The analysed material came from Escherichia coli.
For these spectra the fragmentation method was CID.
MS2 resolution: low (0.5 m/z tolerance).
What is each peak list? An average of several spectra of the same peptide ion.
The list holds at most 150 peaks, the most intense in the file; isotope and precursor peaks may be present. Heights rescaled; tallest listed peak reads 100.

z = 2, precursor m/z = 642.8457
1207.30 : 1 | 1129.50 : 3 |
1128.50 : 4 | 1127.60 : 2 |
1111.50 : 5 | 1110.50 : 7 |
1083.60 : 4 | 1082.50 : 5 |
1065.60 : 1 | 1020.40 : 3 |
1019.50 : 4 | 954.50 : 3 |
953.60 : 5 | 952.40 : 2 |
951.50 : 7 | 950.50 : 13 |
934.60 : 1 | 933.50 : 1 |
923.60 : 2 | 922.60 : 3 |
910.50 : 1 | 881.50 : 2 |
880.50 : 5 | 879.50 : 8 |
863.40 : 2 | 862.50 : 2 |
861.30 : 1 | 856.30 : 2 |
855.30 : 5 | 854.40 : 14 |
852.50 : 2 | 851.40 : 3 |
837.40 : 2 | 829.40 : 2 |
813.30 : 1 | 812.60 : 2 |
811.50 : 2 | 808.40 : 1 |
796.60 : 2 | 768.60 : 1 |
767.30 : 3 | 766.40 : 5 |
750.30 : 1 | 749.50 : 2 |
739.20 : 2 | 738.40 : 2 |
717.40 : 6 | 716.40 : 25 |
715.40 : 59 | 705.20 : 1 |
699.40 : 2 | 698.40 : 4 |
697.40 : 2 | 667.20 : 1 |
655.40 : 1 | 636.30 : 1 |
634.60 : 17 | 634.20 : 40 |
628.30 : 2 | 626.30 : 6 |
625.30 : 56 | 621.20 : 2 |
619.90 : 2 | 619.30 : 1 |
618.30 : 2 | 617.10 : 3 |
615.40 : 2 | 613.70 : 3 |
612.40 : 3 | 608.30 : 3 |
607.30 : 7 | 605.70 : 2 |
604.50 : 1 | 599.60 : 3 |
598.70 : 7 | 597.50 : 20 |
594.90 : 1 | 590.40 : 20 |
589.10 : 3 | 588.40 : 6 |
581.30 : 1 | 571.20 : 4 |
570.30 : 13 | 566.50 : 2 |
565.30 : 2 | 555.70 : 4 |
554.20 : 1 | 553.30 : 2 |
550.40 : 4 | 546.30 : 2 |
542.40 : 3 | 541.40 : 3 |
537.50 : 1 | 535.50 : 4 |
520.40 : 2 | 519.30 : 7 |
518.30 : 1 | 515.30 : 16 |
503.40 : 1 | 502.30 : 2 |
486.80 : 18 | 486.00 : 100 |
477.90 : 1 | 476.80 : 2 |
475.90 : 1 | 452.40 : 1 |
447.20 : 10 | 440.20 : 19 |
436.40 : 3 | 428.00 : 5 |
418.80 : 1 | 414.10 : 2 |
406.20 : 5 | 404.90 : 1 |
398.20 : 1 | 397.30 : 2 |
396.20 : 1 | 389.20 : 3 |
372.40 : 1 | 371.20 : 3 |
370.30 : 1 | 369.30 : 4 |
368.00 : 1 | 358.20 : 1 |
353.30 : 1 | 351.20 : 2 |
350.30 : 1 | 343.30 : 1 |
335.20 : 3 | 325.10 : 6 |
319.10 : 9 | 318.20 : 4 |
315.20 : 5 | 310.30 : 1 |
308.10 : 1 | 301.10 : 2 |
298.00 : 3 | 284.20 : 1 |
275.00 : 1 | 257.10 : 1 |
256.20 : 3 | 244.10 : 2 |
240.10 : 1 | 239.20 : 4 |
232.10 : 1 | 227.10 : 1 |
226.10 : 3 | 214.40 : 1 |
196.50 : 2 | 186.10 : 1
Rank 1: ANEVRPVLAC[Carbamidomethyl]R
Est. probability: 99%
Elemental formula: C53H93N19O16S
Calculated monoisotopic mass: 1283.6768 Da
Intensity explained: 52%
Bonds covered: 7 of 10
Protein's organism: Escherichia coli
Ions assigned: 335.20 is y2 | 406.20 is y3 | 519.30 is y4 | 715.40 is y6 | 486.00 is y8^2+ | 607.30 is y10^2+ | 315.20 is b3 | 570.30 is b5 | 766.40 is b7 | 879.50 is b8 | 440.20 is b8^2+ | 950.50 is b9 | 1110.50 is b10 | 318.20 is y2-NH3 | 389.20 is y3-NH3 | 698.40 is y6-NH3 | 854.40 is y7-NH3 | 953.60 is y8-NH3 | 397.30 is b4-NH3 | 553.30 is b5-NH3 | 634.20 is parent-H2O^2+ | 634.60 is parent-NH3^2+ | 520.40 is y4 isotope | 554.20 is b5-NH3 isotope | 571.20 is b5 isotope | 699.40 is y6-NH3 isotope | 716.40 is y6 isotope | 767.30 is b7 isotope | 855.30 is y7-NH3 isotope | 880.50 is b8 isotope | 951.50 is b9 isotope | 954.50 is y8-NH3 isotope | 1111.50 is b10 isotope